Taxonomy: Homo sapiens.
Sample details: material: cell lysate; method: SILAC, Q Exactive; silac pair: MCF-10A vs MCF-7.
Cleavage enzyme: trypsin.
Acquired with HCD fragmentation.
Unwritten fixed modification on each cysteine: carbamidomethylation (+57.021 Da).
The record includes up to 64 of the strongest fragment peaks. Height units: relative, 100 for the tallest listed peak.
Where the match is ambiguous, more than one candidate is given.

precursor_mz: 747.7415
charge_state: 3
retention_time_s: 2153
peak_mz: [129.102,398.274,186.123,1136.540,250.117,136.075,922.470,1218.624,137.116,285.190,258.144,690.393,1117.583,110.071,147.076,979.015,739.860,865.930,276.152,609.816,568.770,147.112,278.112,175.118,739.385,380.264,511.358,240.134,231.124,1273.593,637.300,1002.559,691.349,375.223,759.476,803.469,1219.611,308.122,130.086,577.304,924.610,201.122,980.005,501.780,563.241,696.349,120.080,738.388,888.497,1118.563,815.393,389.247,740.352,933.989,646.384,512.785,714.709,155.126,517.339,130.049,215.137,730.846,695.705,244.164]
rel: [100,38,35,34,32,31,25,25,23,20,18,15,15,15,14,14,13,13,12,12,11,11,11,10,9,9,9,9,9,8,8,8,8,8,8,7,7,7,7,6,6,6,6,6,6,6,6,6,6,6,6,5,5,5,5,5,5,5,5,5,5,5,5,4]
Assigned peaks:
147.11	y1
276.15	y2
375.22	y3
738.39	y6
1136.54	y10
568.77	y10(2+)
1273.59	y11
637.30	y11(2+)
815.39	y14(2+)
865.93	y15(2+)
922.47	y16(2+)
979.02	y17(2+)
695.71	y18(3+)
285.19	b3
398.27	b4
511.36	b5
933.99	b17(2+)
130.09	y1-17
258.14	y2-18
380.26	b4-18
129.10	a2
186.12	int(GK)
201.12	int(TV)
215.14	int(IT)
110.07	Imm-H
136.08	Imm-Y
Putative peptide: VGKIITVEKHPDADSLYVEK (0.90)
PTMs: none | Elemental formula: C101H165N25O32 | Mass error: -1.1 ppm | Matched intensity: 57% | Source protein: Tyrosine--tRNA ligase, cytoplasmic (YARS1, P54577) | Organism: Homo sapiens | Measured neutral mass: 2240.203 Da | Order not shown by the fragments: V1-G2, V7-K9, P11-D14, S15-Y17